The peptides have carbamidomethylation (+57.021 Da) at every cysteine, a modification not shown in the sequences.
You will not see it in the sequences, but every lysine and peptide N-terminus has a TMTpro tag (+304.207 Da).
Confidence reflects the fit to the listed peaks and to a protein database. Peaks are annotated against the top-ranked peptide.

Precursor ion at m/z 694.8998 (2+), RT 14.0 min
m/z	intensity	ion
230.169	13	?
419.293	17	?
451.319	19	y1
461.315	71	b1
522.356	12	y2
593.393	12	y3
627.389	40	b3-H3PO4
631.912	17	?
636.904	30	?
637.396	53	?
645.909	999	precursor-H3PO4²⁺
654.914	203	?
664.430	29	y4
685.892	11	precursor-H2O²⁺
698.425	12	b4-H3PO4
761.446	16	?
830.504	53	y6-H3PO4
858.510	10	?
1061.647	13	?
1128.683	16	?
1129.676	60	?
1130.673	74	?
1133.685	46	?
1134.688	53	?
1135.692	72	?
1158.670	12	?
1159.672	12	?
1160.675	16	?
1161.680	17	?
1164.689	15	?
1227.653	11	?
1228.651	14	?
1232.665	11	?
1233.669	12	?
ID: RPS[Phospho]AAAK [0.90]
Modified residues: phosphorylation on S3
Formula: C45[13C]14H104N13[15N]4O18P
Theoretical neutral mass: 1387.7834 Da
Error: +1.2 ppm
Explained intensity: 61%
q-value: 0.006
Protein's organism: Homo sapiens

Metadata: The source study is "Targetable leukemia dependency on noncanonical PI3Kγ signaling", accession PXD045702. Species of origin: Homo sapiens. The sample: extract: phosphopeptide enrichment (Fe-NTA). Digestion of the proteins employed trypsin. For these measurements the instrument was Orbitrap Fusion Lumos and fragmentation was done by HCD.